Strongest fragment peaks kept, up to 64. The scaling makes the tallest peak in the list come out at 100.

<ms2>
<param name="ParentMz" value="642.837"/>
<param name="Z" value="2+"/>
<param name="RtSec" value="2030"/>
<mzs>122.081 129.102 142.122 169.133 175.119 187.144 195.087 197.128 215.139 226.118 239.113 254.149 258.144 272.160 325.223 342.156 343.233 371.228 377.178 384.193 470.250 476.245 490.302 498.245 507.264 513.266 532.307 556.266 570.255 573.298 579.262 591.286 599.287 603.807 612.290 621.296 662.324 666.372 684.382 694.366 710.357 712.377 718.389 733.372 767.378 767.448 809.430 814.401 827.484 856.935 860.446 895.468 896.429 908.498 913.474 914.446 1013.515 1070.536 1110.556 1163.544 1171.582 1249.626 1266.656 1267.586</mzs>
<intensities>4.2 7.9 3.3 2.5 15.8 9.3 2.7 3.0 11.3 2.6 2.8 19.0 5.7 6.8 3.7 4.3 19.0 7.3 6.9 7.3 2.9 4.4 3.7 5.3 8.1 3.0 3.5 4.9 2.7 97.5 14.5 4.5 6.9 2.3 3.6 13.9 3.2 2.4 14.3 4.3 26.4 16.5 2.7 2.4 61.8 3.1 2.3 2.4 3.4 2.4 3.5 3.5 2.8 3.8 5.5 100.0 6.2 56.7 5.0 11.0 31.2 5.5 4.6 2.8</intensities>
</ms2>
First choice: LTGVFGHPVSDR, very high, 99%
Explained intensity: 79%
Bonds covered: 10 of 11
Precursor neutral mass: 1283.659 Da
Residues whose order the peaks leave open: S10-D11
Assignments:
175.119,y1+
377.178,y3+
476.245,y4+
573.298,y5+
710.357,y6+
767.378,y7+
384.193,y7++
914.446,y8+
1013.515,y9+
507.264,y9++
1070.536,y10+
1171.582,y11+
215.139,b2+
272.160,b3+
371.228,b4+
712.377,b7+
809.430,b8+
908.498,b9+
1110.556,b11+
556.266,y5-NH3+
896.429,y8-H2O+
197.128,b2-H2O+
254.149,b3-H2O+
694.366,b7-H2O+
187.144,a2+
343.233,a4+
684.382,a7+
195.087,internal GH
258.144,internal TGV
342.156,internal FGH

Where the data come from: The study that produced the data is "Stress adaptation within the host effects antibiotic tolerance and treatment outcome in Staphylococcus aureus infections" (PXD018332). The sample was obtained from Staphylococcus aureus. The study asks how host-mediated stress (acidic pH, neutrophils, murine abscesses) and antibiotic treatment promote antibiotic-tolerant persisters in Staphylococcus aureus. Proteomics of insoluble protein fractions was used to link protein aggregation with dormancy and regrowth. Sample conditions: extract: insoluble protein fraction, trypsin digest. The digest was prepared with trypsin. Which instrument? Q Exactive.